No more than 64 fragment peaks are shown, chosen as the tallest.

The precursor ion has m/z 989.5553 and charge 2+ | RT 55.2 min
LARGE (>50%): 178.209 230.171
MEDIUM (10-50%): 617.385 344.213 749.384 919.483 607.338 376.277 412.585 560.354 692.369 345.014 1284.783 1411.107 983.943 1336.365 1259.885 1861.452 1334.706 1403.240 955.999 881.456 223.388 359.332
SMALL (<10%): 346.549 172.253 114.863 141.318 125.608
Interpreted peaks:
  376.277 y(1)
  560.354 y(3)
  617.385 y(4)
  344.213 b(1)
  692.369 b(5)
  749.384 b(6)
  919.483 b(8)
  230.171 tag ion
Top candidate: (tmt)-NAGYGGLGLSIEGPSK(tmt)
Posterior probability: 0.90
Lower-ranked matches: n/a
PTMs: a TMT 6/10/11-plex tag on the N-terminus and a TMT 6/10/11-plex tag on K16 | Molecular formula: C82[13C]8H146N20[15N]2O27 | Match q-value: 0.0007 | From protein: Filamin-C (Flnc, Q8VHX6) | Residues the ladder does not order: A2-G5, L7-G8, L9-E12, P14-S15

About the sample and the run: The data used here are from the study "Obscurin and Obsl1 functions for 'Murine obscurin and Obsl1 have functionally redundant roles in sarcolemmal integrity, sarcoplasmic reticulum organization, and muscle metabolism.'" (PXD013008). Sample source (organism): Mus musculus. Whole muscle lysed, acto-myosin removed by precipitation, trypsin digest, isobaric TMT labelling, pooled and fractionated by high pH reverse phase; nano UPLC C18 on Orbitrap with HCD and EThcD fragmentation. Sample details: run type: fraction series; material: tibialis anterior muscle. Digestion: trypsin. Acquisition: HCD on LTQ Orbitrap Elite.